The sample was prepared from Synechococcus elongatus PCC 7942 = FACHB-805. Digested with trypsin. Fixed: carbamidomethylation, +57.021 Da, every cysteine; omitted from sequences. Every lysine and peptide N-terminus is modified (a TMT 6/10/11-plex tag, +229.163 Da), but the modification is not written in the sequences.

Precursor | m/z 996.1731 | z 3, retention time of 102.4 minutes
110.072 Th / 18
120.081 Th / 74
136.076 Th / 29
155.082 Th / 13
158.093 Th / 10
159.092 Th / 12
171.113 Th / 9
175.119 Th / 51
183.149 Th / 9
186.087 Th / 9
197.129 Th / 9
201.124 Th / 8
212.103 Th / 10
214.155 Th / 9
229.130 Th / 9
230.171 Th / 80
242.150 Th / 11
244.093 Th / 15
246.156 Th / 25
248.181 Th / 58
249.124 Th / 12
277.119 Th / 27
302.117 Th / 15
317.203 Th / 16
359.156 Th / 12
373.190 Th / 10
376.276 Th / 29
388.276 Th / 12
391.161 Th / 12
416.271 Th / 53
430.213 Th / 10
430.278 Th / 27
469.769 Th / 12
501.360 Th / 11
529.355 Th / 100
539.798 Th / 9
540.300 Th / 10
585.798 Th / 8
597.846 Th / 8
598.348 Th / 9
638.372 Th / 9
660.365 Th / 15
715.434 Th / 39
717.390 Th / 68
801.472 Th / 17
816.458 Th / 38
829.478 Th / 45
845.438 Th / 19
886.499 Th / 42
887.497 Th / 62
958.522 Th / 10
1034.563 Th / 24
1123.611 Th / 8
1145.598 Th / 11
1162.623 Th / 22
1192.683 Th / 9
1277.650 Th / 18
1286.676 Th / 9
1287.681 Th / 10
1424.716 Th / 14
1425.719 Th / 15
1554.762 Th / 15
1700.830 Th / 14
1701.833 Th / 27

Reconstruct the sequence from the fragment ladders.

Taking the precursor at m/z 996.1731 with its charge of 3+, we get a neutral mass of 2985.497 Da.

y ions: C-terminus first, starting mass water plus a proton (19.018):
y1 175.119: +156.101 = R
y2 246.156: +71.037 = A
y4 430.278: +184.122 = a gap (could be A + L/I, in either order)
y6 660.365: +230.087 = a gap (could be E + T, in either order)
y7 717.390: +57.025 = G
y8 816.458: +99.068 = V
y9 887.497: +71.039 = A
y10 1034.563: +147.066 = F
y11 1162.623: +128.060 = Q
y12 1277.650: +115.027 = D
y13 1424.716: +147.066 = F
y15 1700.830: +276.114 = a gap (could be E + F, in either order)
Intact peptide (MH+) less the final y ion: 1285.67 = a gap, left open

The b series is read from the N-terminus and starts from a proton (1.007):
b1 317.203: +316.196 = S with the terminal +229.16
b2 416.271: +99.068 = V
b3 529.355: +113.084 = L/I
b4 715.434: +186.079 = W
b5 829.478: +114.044 = N
b6 886.499: +57.021 = G
b 1286.676: +400.177 = a gap, left open

Putting the steps together: SVLWNG<400.177><276.114>FDQFAVG<230.087><184.122>AR. This is not a full sequence. L is written for L/I.

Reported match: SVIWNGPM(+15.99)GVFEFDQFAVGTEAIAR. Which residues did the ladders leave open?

PM(+15.99)GV accounts for the 400.177 gap (calc. 400.178).
FE accounts for the 276.114 gap (calc. 276.111).
TE accounts for the 230.087 gap (calc. 230.090).
AI accounts for the 184.122 gap (calc. 184.121).
The peptide's calculated mass is 2985.490 Da.

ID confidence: firm, 99%
Ion assignments:
| m/z | ion |
|---|---|
| 175.12 | y1 |
| 246.16 | y2 |
| 430.28 | y4 |
| 660.37 | y6 |
| 717.39 | y7 |
| 816.46 | y8 |
| 887.50 | y9 |
| 1034.56 | y10 |
| 1162.62 | y11 |
| 1277.65 | y12 |
| 1424.72 | y13 |
| 1700.83 | y15 |
| 317.20 | b1 |
| 416.27 | b2 |
| 529.36 | b3 |
| 715.43 | b4 |
| 829.48 | b5 |
| 886.50 | b6 |
| 1286.68 | b10 |
| 158.09 | y1-NH3 |
| 229.13 | y2-NH3 |
| 1145.60 | y11-NH3 |
| 1123.61 | b9-CH4SO |
| 388.28 | a2 |
| 501.36 | a3 |
| 155.08 | GP internal |
| 171.11 | AV internal |
| 244.09 | DQ internal |
| 249.12 | FE-CO internal |
| 277.12 | FE internal |
| 302.12 | GPM(+15.99) internal |
| 359.16 | GTEA internal |
| 391.16 | FDQ internal |
| 120.08 | immonium F |
| 159.09 | immonium W |
| 230.17 | whole tag |
| 1287.68 | b10 iso1 |
| 1425.72 | y13 iso1 |
| 1701.83 | y15 iso1 |